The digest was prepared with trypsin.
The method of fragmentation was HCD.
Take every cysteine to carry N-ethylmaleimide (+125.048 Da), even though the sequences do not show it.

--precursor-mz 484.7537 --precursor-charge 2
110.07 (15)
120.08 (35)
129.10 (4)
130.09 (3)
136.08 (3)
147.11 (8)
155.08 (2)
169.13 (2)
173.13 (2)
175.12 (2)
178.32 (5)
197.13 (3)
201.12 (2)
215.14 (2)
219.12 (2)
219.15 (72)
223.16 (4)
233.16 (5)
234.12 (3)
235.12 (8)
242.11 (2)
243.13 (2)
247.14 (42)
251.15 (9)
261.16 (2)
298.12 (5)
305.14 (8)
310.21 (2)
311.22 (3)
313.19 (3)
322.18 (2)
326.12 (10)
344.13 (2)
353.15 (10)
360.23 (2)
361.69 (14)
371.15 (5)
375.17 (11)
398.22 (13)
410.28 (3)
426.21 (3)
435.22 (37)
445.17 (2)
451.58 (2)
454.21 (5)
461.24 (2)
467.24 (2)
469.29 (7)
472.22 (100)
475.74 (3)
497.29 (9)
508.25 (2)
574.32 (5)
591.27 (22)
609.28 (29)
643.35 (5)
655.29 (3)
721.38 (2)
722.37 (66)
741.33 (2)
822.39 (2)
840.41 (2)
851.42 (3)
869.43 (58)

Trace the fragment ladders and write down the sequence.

With a charge of 2+, the precursor at m/z 484.7537 amounts to 967.493 Da as a neutral molecule.

Starting from water plus a proton (19.018), the y series reads from the C-terminus:
y1 147.11: +128.09 = K
y2 375.17: +228.06 = C(+125.05)
y3 472.22: +97.05 = P
y4 609.28: +137.06 = H
y5 722.37: +113.09 = L/I
y6 869.43: +147.06 = F
Spacing between the final y ion and MH+: 99.07 = V

b series, N-terminal end first, starting from the mass of a proton (1.007):
b2 247.14: +246.13 = a gap that fits F + V (order open)
b3 360.23: +113.09 = L/I
b4 497.29: +137.06 = H
b6 822.39: +325.10 = a gap that fits C(+125.05) + P (order open)
MH+ minus water minus the last b ion: 128.10 = K

The peptide comes out as VFLHPCK, calculated mass 967.495 Da. The masses do not tell L from I, so that choice is not read from the ladders.

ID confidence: almost certain, 99%
Peak assignments:
mz,ion
147.11,y1
375.17,y2
472.22,y3
609.28,y4
305.14,y4²⁺
722.37,y5
361.69,y5²⁺
869.43,y6
435.22,y6²⁺
247.14,b2
360.23,b3
497.29,b4
822.39,b6
129.10,y1-H2O
130.09,y1-NH3
454.21,y3-H2O
591.27,y4-H2O
219.15,a2
469.29,a4
223.16,int. LH-CO
233.16,int. FL-CO
235.12,int. HP
251.15,int. LH
261.16,int. FL
298.12,int. PC-CO
326.12,int. PC
398.22,int. FLH
110.07,H immonium
120.08,F immonium